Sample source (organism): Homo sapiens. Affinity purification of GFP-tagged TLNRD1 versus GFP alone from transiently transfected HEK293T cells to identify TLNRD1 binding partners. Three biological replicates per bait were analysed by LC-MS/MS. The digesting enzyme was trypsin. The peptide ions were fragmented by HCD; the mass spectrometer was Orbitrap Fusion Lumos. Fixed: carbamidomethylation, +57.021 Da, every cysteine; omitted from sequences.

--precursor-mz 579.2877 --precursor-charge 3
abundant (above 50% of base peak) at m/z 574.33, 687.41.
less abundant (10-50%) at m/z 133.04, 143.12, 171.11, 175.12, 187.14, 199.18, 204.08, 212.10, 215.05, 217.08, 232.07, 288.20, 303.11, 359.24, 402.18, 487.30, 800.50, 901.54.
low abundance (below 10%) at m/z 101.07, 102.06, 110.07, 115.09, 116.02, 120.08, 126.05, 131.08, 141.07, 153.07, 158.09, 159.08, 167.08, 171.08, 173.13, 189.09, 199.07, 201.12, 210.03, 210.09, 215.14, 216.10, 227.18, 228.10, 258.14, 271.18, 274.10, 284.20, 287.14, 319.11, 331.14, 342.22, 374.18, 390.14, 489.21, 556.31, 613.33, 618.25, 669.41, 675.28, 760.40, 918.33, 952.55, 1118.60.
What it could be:
- ACAVSEGCTLLSQALR - 0.99
Modifications: only the fixed ones
Formula: C70H122N22O25S2
Mass error: +1.1 ppm
From protein: Talin rod domain-containing protein 1 (TLNRD1, Q9H1K6)
Cleavage: one end was not made by the enzyme
Interpreted peaks: 101.07 immonium Q | 102.06 immonium E | 133.04 immonium C(cam) | 143.12 internal-AV-CO | 158.09 y1-NH3 | 171.11 internal-AV | 173.13 internal-LS-CO | 175.12 y1 | 187.14 internal-TL-CO | 189.09 internal-SE-CO | 199.07 internal-SE-H2O | 199.18 internal-LL-CO | 201.12 internal-LS | 204.08 a2 | 215.14 internal-TL | 216.10 internal-SQ | 217.08 internal-SE | 227.18 internal-LL | 232.07 b2 | 258.14 internal-AVS | 271.18 y2-NH3 | 274.10 internal-SEG | 287.14 internal-SQA | 288.20 y2 | 303.11 b3 | 319.11 internal-GCT | 331.14 internal-CAV | 342.22 y3-NH3 | 359.24 y3 | 374.18 a4 | 402.18 b4 | 487.30 y4 | 489.21 b5 | 574.33 y5 | 618.25 b6 | 669.41 y6-H2O | 675.28 b7 | 687.41 y6 | 800.50 y7 | 901.54 y8 | 1118.60 y10